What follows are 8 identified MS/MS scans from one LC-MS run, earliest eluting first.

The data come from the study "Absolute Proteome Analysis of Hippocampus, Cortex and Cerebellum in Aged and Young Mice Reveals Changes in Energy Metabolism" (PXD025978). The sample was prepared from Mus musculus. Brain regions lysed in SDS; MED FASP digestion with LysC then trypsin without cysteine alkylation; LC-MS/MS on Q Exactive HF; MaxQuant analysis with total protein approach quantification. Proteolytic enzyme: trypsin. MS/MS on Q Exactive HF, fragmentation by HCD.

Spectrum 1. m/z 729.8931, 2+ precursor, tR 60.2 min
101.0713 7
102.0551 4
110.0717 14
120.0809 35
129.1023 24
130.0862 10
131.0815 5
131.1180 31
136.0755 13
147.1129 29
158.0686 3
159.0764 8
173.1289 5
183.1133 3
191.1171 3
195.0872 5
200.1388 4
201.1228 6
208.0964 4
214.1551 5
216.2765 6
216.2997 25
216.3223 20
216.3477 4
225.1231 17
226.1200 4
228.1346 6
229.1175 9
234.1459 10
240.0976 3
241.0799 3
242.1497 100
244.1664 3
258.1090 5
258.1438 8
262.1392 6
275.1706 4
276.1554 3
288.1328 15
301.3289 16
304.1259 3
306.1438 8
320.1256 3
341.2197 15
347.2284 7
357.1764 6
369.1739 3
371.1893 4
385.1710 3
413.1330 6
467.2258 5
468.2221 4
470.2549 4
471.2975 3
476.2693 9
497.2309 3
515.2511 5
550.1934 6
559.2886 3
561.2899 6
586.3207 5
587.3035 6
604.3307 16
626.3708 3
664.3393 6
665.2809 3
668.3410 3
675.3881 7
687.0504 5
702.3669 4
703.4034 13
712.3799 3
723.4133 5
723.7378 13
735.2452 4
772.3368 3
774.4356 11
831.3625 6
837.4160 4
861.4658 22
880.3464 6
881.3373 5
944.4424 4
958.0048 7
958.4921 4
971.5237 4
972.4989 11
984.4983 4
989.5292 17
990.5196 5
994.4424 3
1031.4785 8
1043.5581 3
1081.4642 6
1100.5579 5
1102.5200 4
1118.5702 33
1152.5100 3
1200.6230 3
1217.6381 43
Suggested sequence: LQVEQSAVQELSK - confident
Chemical formula: C62H107N17O23; Explained intensity: 55%; Taxon: Mus musculus
Fragment ions:
* 101.0713 = Imm-Q
* 102.0551 = Imm-E
* 129.1023 = y1-H2O
* 130.0862 = y1-NH3
* 131.0815 = internal SA-CO
* 147.1129 = y1
* 159.0764 = internal SA
* 173.1289 = internal LS-CO
* 183.1133 = internal LS-H2O
* 200.1388 = internal QV-CO
* 201.1228 = internal LS
* 214.1551 = a2
* 225.1231 = b2-NH3
* 228.1346 = internal QV
* 229.1175 = internal VE
* 234.1459 = y2
* 240.0976 = internal EQ-H2O
* 242.1497 = b2
* 258.1090 = internal EQ
* 258.1438 = internal SAV
* 341.2197 = b3
* 347.2284 = y3
* 357.1764 = internal QVE
* 470.2549 = b4
* 476.2693 = y4
* 586.3207 = y5-H2O
* 587.3035 = y5-NH3
* 604.3307 = y5
* 664.3393 = y12-H2O++
* 703.4034 = y6
* 774.4356 = y7
* 861.4658 = y8
* 971.5237 = y9-H2O
* 972.4989 = y9-NH3
* 989.5292 = y9
* 1100.5579 = y10-H2O
* 1118.5702 = y10
* 1200.6230 = y11-NH3
* 1217.6381 = y11

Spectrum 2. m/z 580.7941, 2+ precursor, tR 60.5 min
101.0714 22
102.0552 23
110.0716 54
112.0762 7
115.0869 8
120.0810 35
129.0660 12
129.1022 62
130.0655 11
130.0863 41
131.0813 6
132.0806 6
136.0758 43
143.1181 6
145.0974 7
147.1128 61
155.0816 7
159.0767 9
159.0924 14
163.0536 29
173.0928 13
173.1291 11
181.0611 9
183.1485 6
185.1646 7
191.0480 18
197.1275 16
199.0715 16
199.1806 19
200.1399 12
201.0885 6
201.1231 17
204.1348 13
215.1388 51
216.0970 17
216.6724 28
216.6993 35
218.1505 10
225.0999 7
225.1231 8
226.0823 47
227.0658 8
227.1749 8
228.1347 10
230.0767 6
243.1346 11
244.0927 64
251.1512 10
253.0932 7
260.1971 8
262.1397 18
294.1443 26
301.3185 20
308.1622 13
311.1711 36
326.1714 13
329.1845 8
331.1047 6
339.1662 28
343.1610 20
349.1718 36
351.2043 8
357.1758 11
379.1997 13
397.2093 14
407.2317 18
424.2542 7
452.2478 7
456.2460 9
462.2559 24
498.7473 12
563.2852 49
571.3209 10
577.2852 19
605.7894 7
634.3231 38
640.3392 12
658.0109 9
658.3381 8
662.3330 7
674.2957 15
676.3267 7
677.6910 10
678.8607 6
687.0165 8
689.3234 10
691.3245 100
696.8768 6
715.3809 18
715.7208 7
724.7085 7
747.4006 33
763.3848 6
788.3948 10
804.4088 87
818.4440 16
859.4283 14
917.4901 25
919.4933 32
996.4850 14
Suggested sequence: ENIINDLSDK - confident
Chemical formula: C48H81N13O20; Explained intensity: 38%; Taxon: Mus musculus
Fragment ions:
* 102.0552 = a1
* 129.1022 = y1-H2O
* 130.0863 = y1-NH3
* 147.1128 = y1
* 216.0970 = a2
* 226.0823 = b2-H2O
* 227.0658 = b2-NH3
* 244.0927 = b2
* 262.1397 = y2
* 329.1845 = a3
* 339.1662 = b3-H2O
* 343.1610 = internal IND
* 349.1718 = y3
* 357.1758 = b3
* 452.2478 = b4-H2O
* 456.2460 = internal IIND
* 462.2559 = y4
* 577.2852 = y5
* 674.2957 = y6-NH3
* 691.3245 = y6
* 804.4088 = y7
* 917.4901 = y8
Probable co-eluting peptide: EITALAPSTMK (2+), giving b2 243.1346, y3 379.1997, y5 563.2852, y6 634.3231, y8 818.4440, y9 919.4933

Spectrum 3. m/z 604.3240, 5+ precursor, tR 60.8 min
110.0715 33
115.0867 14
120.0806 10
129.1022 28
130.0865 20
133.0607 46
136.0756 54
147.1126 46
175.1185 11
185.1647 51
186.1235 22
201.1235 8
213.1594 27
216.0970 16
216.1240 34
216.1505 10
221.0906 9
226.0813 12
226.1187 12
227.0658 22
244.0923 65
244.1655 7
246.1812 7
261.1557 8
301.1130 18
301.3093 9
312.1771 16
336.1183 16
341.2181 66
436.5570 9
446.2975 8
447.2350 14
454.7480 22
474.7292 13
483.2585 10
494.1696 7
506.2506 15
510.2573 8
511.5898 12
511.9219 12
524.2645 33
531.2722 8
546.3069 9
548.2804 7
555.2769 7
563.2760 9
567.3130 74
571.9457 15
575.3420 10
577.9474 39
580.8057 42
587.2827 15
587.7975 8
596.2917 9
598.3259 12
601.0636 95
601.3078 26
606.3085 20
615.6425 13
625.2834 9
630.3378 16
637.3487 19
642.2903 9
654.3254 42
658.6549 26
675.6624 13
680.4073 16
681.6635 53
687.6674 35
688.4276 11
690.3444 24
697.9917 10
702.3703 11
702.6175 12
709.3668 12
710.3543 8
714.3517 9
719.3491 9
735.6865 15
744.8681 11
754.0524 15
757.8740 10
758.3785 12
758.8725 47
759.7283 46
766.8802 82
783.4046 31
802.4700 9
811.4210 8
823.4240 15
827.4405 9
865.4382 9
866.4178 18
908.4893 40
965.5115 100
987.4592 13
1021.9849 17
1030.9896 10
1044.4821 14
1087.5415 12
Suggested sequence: VLVLEDRAPEHIIPQPTQTDRAPEHR - probable
Chemical formula: C131H213N41O41; Explained intensity: 17%; Taxon: Mus musculus
Fragment ions:
* 110.0715 = Imm-H
* 175.1185 = y1
* 185.1647 = a2
* 213.1594 = b2
* 312.1771 = y2
* 436.5570 = y11+++
* 511.5898 = y13+++
* 511.9219 = y13+++ 13C
* 555.2769 = y9++
* 630.3378 = b11++
* 654.3254 = y11++
* 757.8740 = y13-H2O++
* 758.3785 = y13-H2O++ 13C
* 766.8802 = y13++
* 823.4240 = y14++
* 827.4405 = b22+++
Probable co-eluting peptide: DQGPMLPEPPK (2+), giving y1 147.1126, b2 244.0923, y2 244.1655, b3 301.1130, y3 341.2181, y5 567.3130, b6 642.2903, y8 908.4893, y9 965.5115

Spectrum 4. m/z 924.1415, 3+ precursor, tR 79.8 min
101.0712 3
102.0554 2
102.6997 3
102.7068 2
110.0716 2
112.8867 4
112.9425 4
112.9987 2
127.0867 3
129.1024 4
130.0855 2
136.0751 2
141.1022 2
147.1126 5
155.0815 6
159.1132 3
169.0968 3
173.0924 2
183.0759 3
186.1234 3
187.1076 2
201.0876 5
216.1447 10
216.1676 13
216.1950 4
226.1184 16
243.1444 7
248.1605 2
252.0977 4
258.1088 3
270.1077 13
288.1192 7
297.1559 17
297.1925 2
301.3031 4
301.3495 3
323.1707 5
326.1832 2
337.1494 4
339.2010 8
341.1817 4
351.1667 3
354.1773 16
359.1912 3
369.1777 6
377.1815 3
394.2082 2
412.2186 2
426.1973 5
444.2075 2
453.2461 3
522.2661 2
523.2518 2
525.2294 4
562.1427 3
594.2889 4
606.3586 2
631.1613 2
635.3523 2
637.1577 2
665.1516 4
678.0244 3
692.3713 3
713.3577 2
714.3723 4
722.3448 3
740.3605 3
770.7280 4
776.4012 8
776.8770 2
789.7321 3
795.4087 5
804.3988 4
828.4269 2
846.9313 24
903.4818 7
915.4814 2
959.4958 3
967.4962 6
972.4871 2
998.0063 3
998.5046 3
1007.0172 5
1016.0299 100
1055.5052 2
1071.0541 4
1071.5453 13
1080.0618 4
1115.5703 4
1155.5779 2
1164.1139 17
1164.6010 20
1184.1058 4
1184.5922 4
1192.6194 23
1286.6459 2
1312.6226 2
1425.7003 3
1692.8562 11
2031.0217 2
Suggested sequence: EASVGPAQPQLPAVLQESRTSVSSCTK - confident
Chemical formula: C116H196N34O42S; Explained intensity: 70%; Taxon: Mus musculus
Fragment ions:
* 101.0712 = Imm-Q
* 102.0554 = a1
* 127.0867 = internal GP-CO
* 129.1024 = y1-H2O
* 130.0855 = y1-NH3
* 141.1022 = internal PA-CO
* 147.1126 = y1
* 155.0815 = internal GP
* 159.1132 = internal SV-CO
* 169.0968 = internal PA
* 173.0924 = a2
* 183.0759 = b2-H2O
* 187.1076 = internal SV
* 201.0876 = b2
* 226.1184 = internal QP
* 248.1605 = y2
* 258.1088 = internal QE
* 270.1077 = b3-H2O
* 288.1192 = b3
* 297.1559 = internal PAQ
* 339.2010 = internal PQL
* 341.1817 = internal SVGP
* 351.1667 = y3
* 354.1773 = internal QPQ
* 369.1777 = b4-H2O
* 394.2082 = internal PAQP
* 426.1973 = b5-H2O
* 444.2075 = b5
* 522.2661 = internal PAQPQ
* 523.2518 = b6-H2O
* 525.2294 = y5
* 594.2889 = b7-H2O
* 606.3586 = internal PQLPAV
* 635.3523 = internal PAQPQL
* 713.3577 = y13++
* 722.3448 = b8-H2O
* 740.3605 = b8
* 846.9313 = y16++
* 903.4818 = y17++
* 967.4962 = y18++
* 1007.0172 = y19-H2O++
* 1016.0299 = y19++
* 1055.5052 = y10
* 1071.0541 = y20-H2O++
* 1071.5453 = y20-NH3++
* 1080.0618 = y20++
* 1115.5703 = y21++
* 1155.5779 = y22-NH3++
* 1164.1139 = y22++
* 1184.1058 = y23-NH3++
* 1192.6194 = y23++
* 1312.6226 = y12
* 1425.7003 = y13
* 1692.8562 = y16
* 2031.0217 = y19

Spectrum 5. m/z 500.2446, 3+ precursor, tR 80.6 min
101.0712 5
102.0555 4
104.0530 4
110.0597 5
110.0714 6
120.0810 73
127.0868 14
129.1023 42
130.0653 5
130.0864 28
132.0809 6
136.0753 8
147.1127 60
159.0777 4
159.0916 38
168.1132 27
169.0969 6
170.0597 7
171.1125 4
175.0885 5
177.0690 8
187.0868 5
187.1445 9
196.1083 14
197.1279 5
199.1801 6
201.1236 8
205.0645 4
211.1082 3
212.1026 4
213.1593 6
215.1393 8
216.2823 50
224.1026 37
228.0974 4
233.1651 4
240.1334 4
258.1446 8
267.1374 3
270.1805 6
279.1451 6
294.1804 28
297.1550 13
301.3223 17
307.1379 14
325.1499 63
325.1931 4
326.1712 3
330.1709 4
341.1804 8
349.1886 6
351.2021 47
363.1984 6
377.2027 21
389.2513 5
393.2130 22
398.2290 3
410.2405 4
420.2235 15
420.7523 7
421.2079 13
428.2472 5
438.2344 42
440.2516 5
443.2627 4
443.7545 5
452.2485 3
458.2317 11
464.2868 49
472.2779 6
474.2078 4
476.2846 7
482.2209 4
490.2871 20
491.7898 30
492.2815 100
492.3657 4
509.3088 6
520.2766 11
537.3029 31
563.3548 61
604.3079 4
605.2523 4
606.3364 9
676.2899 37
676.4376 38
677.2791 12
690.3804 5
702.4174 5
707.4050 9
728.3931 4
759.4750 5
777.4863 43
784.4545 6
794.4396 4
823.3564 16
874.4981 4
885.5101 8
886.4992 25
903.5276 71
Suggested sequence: AMRMADFWLTEK - probable
Chemical formula: C67H103N17O18S2; Explained intensity: 23%; Taxon: Mus musculus
Fragment ions:
* 102.0555 = Imm-E
* 104.0530 = Imm-M
* 120.0810 = Imm-F
* 129.1023 = y1-H2O
* 130.0864 = y1-NH3
* 147.1127 = y1
* 159.0916 = Imm-W
* 175.0885 = a2
* 258.1446 = y2-H2O
* 330.1709 = y5-NH3++
* 377.2027 = y3
* 472.2779 = y4-H2O
* 490.2871 = y4
* 676.2899 = b6
* 823.3564 = b7

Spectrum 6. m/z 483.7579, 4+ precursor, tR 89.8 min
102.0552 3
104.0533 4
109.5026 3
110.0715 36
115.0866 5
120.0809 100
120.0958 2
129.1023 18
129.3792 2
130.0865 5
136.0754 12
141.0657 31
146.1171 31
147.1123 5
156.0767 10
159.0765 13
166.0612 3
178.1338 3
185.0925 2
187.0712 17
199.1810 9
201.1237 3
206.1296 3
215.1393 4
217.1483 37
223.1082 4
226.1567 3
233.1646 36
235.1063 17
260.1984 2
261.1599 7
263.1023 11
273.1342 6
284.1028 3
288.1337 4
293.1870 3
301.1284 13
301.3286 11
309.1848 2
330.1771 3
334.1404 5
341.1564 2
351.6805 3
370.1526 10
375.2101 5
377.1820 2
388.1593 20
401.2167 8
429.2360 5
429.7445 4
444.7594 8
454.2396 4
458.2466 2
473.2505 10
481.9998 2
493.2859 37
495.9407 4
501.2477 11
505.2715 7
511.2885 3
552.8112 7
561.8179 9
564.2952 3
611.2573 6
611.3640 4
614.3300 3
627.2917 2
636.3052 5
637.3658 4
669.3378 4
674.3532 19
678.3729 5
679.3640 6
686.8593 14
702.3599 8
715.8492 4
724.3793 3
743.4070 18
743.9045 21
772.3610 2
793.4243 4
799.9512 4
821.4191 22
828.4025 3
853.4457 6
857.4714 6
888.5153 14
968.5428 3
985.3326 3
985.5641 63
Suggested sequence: ADFILSYHPPIFRPMK - probable
Chemical formula: C93H138N22O21S; Explained intensity: 62%
Fragment ions:
* 104.0533 = Imm-M
* 110.0715 = Imm-H
* 120.0809 = Imm-F
* 129.1023 = y1-H2O
* 130.0865 = y1-NH3
* 136.0754 = Imm-Y
* 147.1123 = y1
* 159.0765 = a2
* 187.0712 = b2
* 201.1237 = internal LS
* 233.1646 = internal FI-CO
* 235.1063 = internal DF-CO
* 261.1599 = internal FI
* 263.1023 = internal DF
* 273.1342 = internal YH-CO
* 301.1284 = internal YH
* 334.1404 = b3
* 370.1526 = internal SYH-H2O
* 375.2101 = y3
* 388.1593 = internal SYH
* 429.2360 = y10+++
* 444.7594 = y7++
* 458.2466 = y11+++
* 493.2859 = y8++
* 495.9407 = y12+++
* 501.2477 = internal LSYH
* 561.8179 = y9++
* 611.3640 = internal PPIFR
* 678.3729 = y5
* 686.8593 = y11++
* 743.4070 = y12++
* 743.9045 = y12++ 13C
* 799.9512 = y13++
* 888.5153 = y7
* 968.5428 = y8-NH3
* 985.5641 = y8

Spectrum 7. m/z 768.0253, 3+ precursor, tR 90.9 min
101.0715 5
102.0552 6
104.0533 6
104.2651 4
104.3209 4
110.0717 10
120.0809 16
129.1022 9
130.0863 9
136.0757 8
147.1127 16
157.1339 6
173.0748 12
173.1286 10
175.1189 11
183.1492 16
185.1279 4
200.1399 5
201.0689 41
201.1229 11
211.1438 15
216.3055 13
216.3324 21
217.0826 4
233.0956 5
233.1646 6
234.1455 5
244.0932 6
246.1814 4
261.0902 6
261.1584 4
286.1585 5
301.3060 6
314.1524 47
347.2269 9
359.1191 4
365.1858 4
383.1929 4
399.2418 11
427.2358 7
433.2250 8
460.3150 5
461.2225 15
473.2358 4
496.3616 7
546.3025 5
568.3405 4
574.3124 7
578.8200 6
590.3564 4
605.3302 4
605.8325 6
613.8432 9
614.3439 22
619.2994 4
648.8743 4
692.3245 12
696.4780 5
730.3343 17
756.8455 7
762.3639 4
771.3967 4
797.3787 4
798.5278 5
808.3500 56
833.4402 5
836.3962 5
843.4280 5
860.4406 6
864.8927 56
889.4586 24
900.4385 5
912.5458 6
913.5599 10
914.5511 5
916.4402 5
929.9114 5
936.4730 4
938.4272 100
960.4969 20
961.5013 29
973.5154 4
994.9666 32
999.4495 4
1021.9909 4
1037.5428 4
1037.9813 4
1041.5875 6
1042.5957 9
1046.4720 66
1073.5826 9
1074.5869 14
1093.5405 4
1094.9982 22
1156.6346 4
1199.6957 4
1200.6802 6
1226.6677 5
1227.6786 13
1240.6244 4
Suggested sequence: LPCIFICENNRYGMGTSVER - probable
Chemical formula: C98H156N28O30S3; Explained intensity: 55%; Taxon: Mus musculus
Fragment ions:
* 102.0552 = Imm-E
* 104.0533 = Imm-M
* 120.0809 = Imm-F
* 136.0757 = Imm-Y
* 173.0748 = internal PC-CO
* 175.1189 = y1
* 183.1492 = a2
* 201.0689 = internal PC
* 211.1438 = b2
* 233.1646 = internal IF-CO
* 244.0932 = internal EN
* 261.1584 = internal IF
* 286.1585 = a3
* 314.1524 = b3
* 399.2418 = a4
* 427.2358 = b4
* 461.2225 = internal PCIF
* 473.2358 = y4-NH3
* 692.3245 = y12++
* 730.3343 = y19+++
* 756.8455 = y13++
* 762.3639 = b13++
* 808.3500 = y14++
* 836.3962 = y8
* 864.8927 = y15++
* 929.9114 = y16-NH3++
* 938.4272 = y16++
* 994.9666 = y17++
* 999.4495 = y9
* 1046.4720 = y18++
* 1094.9982 = y19++

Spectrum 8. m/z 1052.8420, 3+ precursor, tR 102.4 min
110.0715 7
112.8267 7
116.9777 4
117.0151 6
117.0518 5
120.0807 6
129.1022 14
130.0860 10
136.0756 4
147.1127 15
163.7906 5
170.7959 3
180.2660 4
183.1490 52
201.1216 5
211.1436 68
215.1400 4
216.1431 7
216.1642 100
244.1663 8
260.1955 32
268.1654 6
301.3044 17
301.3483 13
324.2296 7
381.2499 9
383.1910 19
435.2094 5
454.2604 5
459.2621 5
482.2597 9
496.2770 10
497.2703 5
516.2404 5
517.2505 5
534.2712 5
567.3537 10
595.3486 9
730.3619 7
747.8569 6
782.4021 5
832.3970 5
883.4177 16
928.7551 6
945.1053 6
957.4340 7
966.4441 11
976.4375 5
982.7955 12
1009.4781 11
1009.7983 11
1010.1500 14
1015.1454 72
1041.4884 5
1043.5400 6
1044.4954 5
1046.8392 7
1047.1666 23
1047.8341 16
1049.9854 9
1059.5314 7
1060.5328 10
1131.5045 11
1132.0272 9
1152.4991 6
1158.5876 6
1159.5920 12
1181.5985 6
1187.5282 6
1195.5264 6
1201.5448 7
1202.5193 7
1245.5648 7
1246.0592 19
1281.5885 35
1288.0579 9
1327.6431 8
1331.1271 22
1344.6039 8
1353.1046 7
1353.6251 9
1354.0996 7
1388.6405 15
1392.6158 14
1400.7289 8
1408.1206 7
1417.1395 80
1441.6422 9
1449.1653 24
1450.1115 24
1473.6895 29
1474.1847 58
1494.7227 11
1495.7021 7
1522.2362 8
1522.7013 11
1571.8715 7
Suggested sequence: LPIGDVATQYFADRDMFCAGRVPEEDLK - confident
Chemical formula: C139H214N36O44S2; Explained intensity: 58%; Taxon: Mus musculus
Fragment ions:
* 120.0807 = Imm-F
* 129.1022 = y1-H2O
* 130.0860 = y1-NH3
* 136.0756 = Imm-Y
* 147.1127 = y1
* 183.1490 = a2
* 211.1436 = b2
* 260.1955 = y2
* 268.1654 = internal PIG
* 324.2296 = b3
* 381.2499 = b4
* 383.1910 = internal PIGD
* 482.2597 = internal PIGDV
* 496.2770 = b5
* 567.3537 = a6
* 595.3486 = b6
* 730.3619 = y6
* 747.8569 = y13++
* 883.4177 = y15++
* 945.1053 = y25+++
* 982.7955 = y26+++
* 1015.1454 = y27+++
* 1041.4884 = y18-NH3++
* 1046.8392 = precursor-H2O+++
* 1047.1666 = precursor-NH3+++
* 1049.9854 = y18++
* 1131.5045 = y19++
* 1246.0592 = y21++
* 1281.5885 = y22++
* 1331.1271 = y23++
* 1388.6405 = y24++
* 1417.1395 = y25++
* 1449.1653 = b26++
* 1473.6895 = y26++
* 1474.1847 = y26++ 13C
* 1494.7227 = y13
* 1522.2362 = y27++